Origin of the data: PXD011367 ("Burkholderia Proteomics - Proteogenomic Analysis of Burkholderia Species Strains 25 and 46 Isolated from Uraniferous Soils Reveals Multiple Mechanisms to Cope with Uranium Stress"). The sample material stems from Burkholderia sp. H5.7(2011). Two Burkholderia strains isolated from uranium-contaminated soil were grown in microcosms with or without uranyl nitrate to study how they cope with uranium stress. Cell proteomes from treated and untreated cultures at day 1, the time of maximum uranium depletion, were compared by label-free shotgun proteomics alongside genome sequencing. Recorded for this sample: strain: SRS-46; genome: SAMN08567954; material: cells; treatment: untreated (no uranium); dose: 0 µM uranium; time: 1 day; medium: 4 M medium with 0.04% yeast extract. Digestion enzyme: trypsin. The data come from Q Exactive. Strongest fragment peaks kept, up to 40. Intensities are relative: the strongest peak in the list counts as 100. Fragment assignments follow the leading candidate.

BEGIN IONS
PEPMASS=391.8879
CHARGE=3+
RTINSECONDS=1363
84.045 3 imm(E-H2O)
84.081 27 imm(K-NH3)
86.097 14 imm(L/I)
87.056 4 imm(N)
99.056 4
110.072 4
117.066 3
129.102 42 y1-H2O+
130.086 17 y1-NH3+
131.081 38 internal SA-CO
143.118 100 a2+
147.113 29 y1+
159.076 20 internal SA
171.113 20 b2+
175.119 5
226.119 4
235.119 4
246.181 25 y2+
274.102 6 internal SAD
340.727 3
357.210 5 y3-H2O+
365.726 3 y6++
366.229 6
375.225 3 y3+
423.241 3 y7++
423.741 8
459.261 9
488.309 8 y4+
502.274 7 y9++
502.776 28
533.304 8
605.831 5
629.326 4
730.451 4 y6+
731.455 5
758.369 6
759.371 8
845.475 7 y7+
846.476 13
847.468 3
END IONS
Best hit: AVSADNKLEVK, probability 99%
Elemental formula: C50H88N14O18
Calculated mass: 1172.6401 Da
Intensity explained: 74%
Cleavages seen: 7 of 10
Measured neutral mass: 1172.642 Da
Order not fixed by the main ion series: A1-V2, S3-A4, N6-K7